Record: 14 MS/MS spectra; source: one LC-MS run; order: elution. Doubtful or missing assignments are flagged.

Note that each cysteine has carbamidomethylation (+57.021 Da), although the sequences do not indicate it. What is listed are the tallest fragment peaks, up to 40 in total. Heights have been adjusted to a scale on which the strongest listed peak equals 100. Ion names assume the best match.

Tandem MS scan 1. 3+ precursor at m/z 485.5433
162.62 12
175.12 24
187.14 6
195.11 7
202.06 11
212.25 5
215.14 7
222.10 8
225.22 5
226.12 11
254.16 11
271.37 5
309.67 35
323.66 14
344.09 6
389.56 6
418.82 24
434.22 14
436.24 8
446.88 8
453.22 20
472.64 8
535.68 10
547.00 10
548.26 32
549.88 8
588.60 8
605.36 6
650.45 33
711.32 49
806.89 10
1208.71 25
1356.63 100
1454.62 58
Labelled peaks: 175.12 (y1+ +R), 434.22 (y3+ +MQ), 548.26 (y4+ +N), 711.32 (y5+ +Y), 254.16 (b2+ +RP), 323.66 (b5-H3PO4++), 1454.62 (p+)
Candidate: RPS[Phospho]WHYNMQR (99%)

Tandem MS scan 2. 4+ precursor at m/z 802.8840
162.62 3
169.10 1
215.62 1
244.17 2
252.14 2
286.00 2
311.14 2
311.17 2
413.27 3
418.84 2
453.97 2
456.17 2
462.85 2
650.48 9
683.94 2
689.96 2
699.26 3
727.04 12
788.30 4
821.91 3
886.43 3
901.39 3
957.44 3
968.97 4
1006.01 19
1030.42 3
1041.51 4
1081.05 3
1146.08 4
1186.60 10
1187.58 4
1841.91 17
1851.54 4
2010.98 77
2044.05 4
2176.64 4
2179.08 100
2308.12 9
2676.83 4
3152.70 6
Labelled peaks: 244.17 (y2+ +PK), 1186.60 (y11+), 821.91 (y16++), 886.43 (y17++ +E), 2010.98 (y20+ +PAA), 1006.01 (y20++), 1041.51 (y21++ +A), 2179.08 (y22+ +P), 727.04 (y22+++), 2308.12 (y23+ +E), 788.30 (b9+), 901.39 (b10+ +I), 1030.42 (b11+ +E), 1081.05 (y22-H2O++), 1146.08 (y23-NH3++), 456.17 (b5-H2O+), 699.26 (b8-H2O+), 169.10 (int PA), 311.17 (int APAA)
Candidate: ESEAGAGDAIEPAPAAEGEAAKPEGEATKETPK (90%)

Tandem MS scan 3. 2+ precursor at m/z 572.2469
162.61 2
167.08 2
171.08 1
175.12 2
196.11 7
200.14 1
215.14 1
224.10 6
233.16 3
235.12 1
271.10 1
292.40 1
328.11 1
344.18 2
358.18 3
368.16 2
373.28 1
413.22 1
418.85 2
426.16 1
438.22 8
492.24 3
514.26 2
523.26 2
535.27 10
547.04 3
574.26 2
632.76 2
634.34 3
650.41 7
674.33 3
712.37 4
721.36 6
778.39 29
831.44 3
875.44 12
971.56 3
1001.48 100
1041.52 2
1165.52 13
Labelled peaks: 175.12 (y1+ +R), 535.27 (y4+ +CSL), 634.34 (y5+ +V), 721.36 (y6+ +S), 778.39 (y7+ +G), 875.44 (y8+ +P), 438.22 (y8++), 171.08 (b2-H3PO4+), 523.26 (p-H3PO4++)
Candidate: TS[Phospho]PGSVCSLR (80%); T[Phospho]SPGSVCSLR (15%)
The site of the modification is ambiguous.

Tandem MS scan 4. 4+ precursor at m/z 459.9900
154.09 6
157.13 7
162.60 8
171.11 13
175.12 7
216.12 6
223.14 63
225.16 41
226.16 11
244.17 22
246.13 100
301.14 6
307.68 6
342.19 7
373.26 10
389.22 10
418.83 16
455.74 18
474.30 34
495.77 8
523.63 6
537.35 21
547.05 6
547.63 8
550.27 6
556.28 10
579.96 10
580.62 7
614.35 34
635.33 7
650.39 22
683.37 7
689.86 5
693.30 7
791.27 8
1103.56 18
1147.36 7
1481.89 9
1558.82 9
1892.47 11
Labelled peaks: 244.17 (y2+ +PK), 614.35 (y6+), 307.68 (y6++), 556.28 (y14+++), 579.96 (y15+++ +A), 171.11 (b2+ +VA), 226.16 (y2-H2O+), 683.37 (y7-H3PO4+), 342.19 (y7-H3PO4++), 455.74 (b8-H2O++)
Candidate: VAIIRT[Phospho]PPKS[Phospho]PATTPK (90%)

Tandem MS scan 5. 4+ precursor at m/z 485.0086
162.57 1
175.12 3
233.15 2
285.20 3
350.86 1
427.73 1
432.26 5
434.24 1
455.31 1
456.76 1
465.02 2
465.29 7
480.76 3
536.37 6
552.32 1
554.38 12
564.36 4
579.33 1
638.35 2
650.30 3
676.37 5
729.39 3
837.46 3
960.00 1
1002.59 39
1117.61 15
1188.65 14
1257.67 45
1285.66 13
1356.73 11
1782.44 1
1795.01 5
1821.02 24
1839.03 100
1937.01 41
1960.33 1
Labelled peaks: 175.12 (y1+ +R), 432.26 (y4+ +SVA), 579.33 (y5+ +F), 676.37 (y6+ +P), 1002.59 (y9+ +GRL), 1117.61 (y10+ +D), 1188.65 (y11+ +A), 638.35 (y12++ +S), 285.20 (b2+ +RK), 1257.67 (y12-H2O+), 1356.73 (y13-H2O+), 729.39 (y14-H3PO4++), 465.29 (b4-H3PO4+), 233.15 (b4-H3PO4++), 564.36 (b5-H3PO4+), 837.46 (b8-H3PO4+), 1937.01 (p+)
Candidate: RKPT[Phospho]VSADGRLPFSVAR (95%)

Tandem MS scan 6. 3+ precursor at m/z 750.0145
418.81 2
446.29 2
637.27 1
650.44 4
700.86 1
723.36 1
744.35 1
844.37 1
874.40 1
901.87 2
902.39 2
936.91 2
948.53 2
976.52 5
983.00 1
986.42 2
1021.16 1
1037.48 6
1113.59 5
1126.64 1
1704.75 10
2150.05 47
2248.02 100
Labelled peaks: 446.29 (y4+), 976.52 (b10+), 1113.59 (b11+ +H), 844.37 (b15++), 901.87 (b16++ +D), 874.40 (y8-H3PO4+), 1037.48 (y9-H3PO4+), 1704.75 (b16-H3PO4+), 986.42 (b18-NH3++), 948.53 (a10+), 744.35 (p-NH3+++), 2248.02 (p+)
Candidate: SPPRPSPGSLHYS[Phospho]DEDVSIK (90%)

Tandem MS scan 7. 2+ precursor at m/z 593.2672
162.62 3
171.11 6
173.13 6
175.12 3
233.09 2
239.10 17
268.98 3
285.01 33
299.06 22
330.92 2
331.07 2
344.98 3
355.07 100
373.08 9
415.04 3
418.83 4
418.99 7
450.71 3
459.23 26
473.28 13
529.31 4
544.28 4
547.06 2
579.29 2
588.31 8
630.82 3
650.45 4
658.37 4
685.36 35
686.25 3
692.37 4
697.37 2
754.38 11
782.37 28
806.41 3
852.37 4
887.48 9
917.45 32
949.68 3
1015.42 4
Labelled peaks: 175.12 (y1+ +R), 473.28 (y4+ +GLQ), 588.31 (y5+ +D), 685.36 (y6+ +P), 852.37 (y7+ +S[Phospho]), 1015.42 (y8+ +Y), 171.11 (b2+ +GL), 754.38 (y7-H3PO4+), 917.45 (y8-H3PO4+), 459.23 (y8-H3PO4++), 544.28 (p-H3PO4++)
Candidate: GLYS[Phospho]PDGLQR (99%)

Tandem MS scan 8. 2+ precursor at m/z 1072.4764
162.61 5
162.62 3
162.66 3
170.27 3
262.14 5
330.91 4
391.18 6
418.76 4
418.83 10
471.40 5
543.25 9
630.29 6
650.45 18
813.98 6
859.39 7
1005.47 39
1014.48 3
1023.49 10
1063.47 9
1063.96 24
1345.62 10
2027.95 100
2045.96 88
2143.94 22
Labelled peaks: 262.14 (y2+ +DK), 391.18 (y3+ +E), 1005.47 (y9+), 543.25 (b4+), 630.29 (b5+ +S), 859.39 (b8+ +AGT), 1023.49 (p-H3PO4++), 1063.47 (p-H2O++), 1063.96 (p-NH3++), 2143.94 (p+)
Candidate: EYLHSAGTIS[Phospho]PTSSLEEDK (90%)

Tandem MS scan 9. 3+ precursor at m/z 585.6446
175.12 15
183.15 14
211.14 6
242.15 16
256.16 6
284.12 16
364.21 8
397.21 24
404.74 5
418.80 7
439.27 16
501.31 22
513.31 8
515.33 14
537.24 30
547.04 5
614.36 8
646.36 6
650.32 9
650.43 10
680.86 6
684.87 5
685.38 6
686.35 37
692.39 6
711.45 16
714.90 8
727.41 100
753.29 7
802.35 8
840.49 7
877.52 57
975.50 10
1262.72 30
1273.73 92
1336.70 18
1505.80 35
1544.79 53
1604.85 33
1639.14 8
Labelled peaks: 175.12 (y1+ +R), 515.33 (y4+ +VQL), 727.41 (y6+ +PD), 364.21 (y6++), 840.49 (y7+ +I), 680.86 (y11++), 1544.79 (y13+ +PS), 211.14 (b2+ +LP), 1262.72 (y11-H3PO4+), 685.38 (b13-H3PO4++), 183.15 (a2+)
Candidate: LPPSS[Phospho]PQKIPDVQLR (90%); LPPS[Phospho]SPQKIPDVQLR (5%)
The site of the modification is ambiguous.
Probable second peptide in the scan: AALQPGELPS[Phospho]PLPTKR (3+), giving 256.16 (b3+), 501.31 (y4+), 711.45 (y6+), 975.50 (y8+)

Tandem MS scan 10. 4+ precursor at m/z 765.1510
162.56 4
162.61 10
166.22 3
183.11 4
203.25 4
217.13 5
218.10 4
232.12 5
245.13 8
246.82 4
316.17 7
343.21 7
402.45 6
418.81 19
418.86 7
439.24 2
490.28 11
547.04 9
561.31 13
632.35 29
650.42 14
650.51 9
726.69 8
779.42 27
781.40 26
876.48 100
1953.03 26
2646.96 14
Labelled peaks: 343.21 (y3+ +APR), 490.28 (y4+ +F), 561.31 (y5+ +A), 632.35 (y6+ +A), 779.42 (y7+ +F), 876.48 (y8+ +P), 781.40 (y21+++), 217.13 (int PF-CO), 245.13 (int PF), 316.17 (int PFA)
Candidate: KVGAFVNKPTTQVTTTS[Phospho]LDLPFAAFAPR (25%); KVGAFVNKPTTQVT[Phospho]TTSLDLPFAAFAPR (15%); KVGAFVNKPTTQVTTT[Phospho]SLDLPFAAFAPR (15%); KVGAFVNKPTTQVTT[Phospho]TSLDLPFAAFAPR (15%)
The site of the modification is ambiguous.

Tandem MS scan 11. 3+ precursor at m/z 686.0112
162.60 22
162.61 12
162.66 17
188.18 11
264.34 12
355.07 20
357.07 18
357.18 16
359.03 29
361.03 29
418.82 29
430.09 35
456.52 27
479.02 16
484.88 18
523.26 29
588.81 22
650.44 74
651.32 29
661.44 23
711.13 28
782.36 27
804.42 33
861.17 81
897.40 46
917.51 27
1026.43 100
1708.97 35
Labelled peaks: 523.26 (y4+), 651.32 (y5+ +Q), 782.36 (y6+ +M), 897.40 (y7+ +D), 1026.43 (y8+ +E), 804.42 (b7+), 917.51 (b8+ +L)
Candidate: IKAEYAQLLEDMQNSFR (90%)

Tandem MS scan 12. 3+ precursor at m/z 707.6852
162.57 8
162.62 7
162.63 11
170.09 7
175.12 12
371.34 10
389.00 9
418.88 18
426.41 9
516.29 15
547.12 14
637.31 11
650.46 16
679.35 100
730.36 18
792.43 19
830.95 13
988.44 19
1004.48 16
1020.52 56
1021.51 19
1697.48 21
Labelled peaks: 175.12 (y1+ +R), 516.29 (y4+ +NNI), 679.35 (y5+ +Y), 792.43 (y6+ +L), 1020.52 (y8+ +NN), 988.44 (b8+)
Candidate: NMKDLQEEINNLYNNIR (90%)

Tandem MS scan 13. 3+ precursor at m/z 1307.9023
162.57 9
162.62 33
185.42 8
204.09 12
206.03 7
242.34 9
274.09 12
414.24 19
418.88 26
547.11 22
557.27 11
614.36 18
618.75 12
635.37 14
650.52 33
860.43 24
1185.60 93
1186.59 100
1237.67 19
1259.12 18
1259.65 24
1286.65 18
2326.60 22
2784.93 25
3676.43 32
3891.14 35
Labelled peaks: 414.24 (y4+), 614.36 (y6+ +SL), 860.43 (y8+ +MD), 1185.60 (y11+ +PLD), 1286.65 (y12+ +T), 1186.59 (y11+ isotope)
Candidate: VNS[Phospho]LCTEDES[Phospho]PHKQFSTSSIDLTPLDMDSLPAAR (5%); VNSLCTEDES[Phospho]PHKQFSTSS[Phospho]IDLTPLDMDSLPAAR (5%); VNSLCTEDES[Phospho]PHKQFS[Phospho]TSSIDLTPLDMDSLPAAR (5%); VNSLCTEDES[Phospho]PHKQFSTS[Phospho]SIDLTPLDMDSLPAAR (5%)
The site of the modification is ambiguous.

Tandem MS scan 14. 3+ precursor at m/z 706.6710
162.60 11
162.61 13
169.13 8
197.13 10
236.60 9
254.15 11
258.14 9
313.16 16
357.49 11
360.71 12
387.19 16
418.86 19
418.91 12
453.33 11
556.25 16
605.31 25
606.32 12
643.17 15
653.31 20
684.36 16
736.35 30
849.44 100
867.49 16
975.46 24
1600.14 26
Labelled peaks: 605.31 (y5+), 736.35 (y6+ +M), 849.44 (y7+ +I), 684.36 (y13++), 258.14 (y2-H2O+), 387.19 (y3-H2O+), 556.25 (b5-H3PO4+), 653.31 (b6-H3PO4+), 975.46 (b10-H3PO4+), 169.13 (int PV-CO), 197.13 (int PV), 254.15 (int GPV)
Candidate: QMNLS[Phospho]PPPAGPVIMSIEEK (90%)

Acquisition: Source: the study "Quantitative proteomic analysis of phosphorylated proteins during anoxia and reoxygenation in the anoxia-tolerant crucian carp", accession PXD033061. The sample was taken from Carassius carassius. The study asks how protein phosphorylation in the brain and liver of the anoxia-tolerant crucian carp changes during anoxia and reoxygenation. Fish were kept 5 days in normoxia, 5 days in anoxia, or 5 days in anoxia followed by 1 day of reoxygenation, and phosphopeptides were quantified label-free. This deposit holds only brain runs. Sample details: material: brain; extract: phosphopeptides (TiO2 enrichment). The protease here was trypsin. Acquisition instrument: Q Exactive.